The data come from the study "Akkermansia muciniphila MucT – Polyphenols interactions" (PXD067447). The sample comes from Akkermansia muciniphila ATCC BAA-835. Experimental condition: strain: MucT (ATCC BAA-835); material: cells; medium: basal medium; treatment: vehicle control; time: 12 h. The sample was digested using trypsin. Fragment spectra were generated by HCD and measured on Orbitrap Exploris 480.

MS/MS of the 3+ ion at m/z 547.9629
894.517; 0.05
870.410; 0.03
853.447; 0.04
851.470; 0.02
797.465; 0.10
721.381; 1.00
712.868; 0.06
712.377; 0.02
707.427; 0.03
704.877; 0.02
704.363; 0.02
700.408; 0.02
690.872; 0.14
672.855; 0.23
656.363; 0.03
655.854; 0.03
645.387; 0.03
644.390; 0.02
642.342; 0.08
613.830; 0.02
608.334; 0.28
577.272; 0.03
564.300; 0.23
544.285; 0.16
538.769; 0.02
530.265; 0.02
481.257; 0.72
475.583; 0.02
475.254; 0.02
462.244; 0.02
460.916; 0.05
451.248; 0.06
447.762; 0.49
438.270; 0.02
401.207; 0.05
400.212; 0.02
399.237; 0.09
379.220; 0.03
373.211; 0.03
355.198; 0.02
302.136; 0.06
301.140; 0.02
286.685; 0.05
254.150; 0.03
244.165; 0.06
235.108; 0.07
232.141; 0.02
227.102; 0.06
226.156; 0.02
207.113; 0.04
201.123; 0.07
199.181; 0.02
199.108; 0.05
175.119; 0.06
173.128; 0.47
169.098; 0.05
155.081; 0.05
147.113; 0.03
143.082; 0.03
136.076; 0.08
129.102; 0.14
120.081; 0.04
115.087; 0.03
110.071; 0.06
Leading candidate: SLPEKWAEEQRLR
How sure: 0.99
Mods: none; Elemental formula: C72H116N22O22; Calculated mass: 1640.8635 Da; Precursor error: +2.1 ppm; Intensity explained: 55%; Backbone bonds with an ion: 7 of 12; From protein: Putative ATP-binding protein (Amuc_0350, B2UMY3); Residues whose order the peaks leave open: S1-L2, A7-E9, Q10-L12
Assigned peaks:
721.381 → y11++
481.257 → y11+++
173.128 → a2
608.334 → y9++
672.855 → y10++
544.285 → y8++
201.123 → b2
175.119 → y1
451.248 → y7++
712.868 → y11-NH3++
227.102 → internal PE
199.108 → internal PE-CO
286.685 → y4++
355.198 → internal PEK
712.377 → y11-H2O++